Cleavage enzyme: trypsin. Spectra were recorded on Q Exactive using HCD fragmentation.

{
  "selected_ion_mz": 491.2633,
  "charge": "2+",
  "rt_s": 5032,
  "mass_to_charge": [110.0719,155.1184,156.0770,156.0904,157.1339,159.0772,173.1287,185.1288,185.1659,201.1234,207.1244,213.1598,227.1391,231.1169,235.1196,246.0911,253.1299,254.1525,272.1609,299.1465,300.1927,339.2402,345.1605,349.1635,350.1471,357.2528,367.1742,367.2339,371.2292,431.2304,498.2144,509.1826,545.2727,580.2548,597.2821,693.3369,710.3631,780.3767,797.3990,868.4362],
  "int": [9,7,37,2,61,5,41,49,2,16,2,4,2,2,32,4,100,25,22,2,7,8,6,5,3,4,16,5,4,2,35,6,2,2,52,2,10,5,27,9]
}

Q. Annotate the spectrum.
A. [(253.1299, "y2"), (157.1339, "a2"), (597.2821, "y5"), (185.1288, "b2"), (173.1287, "int(SI-CO)"), (156.0770, "y1"), (498.2144, "y4"), (235.1196, "y2-H2O"), (797.3990, "y7"), (254.1525, "b3-H2O"), (272.1609, "b3"), (201.1234, "int(SI)"), (367.1742, "y3"), (710.3631, "y6"), (868.4362, "y8"), (110.0719, "immonium H"), (300.1927, "int(SIV)"), (345.1605, "int(VMN)"), (349.1635, "y3-H2O"), (780.3767, "y7-NH3"), (367.2339, "b4-H2O"), (159.0772, "int(AS)"), (213.1598, "int(IV)"), (246.0911, "int(MN)"), (371.2292, "int(ASIV)"), (350.1471, "y3-NH3"), (580.2548, "y5-NH3"), (185.1659, "int(IV-CO)"), (431.2304, "int(SIVM)"), (693.3369, "y6-NH3"), (299.1465, "y5(2+)"), (231.1169, "int(VM)")]

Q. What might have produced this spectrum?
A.
#1 LASIVMNPH, probability 99%

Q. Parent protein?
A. ATP synthase peripheral stalk subunit OSCP, mitochondrial (ATP5O, A0A8V0Y9X9, Gallus gallus), residues 100 to 108.

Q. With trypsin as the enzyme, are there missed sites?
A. Missed sites: 0.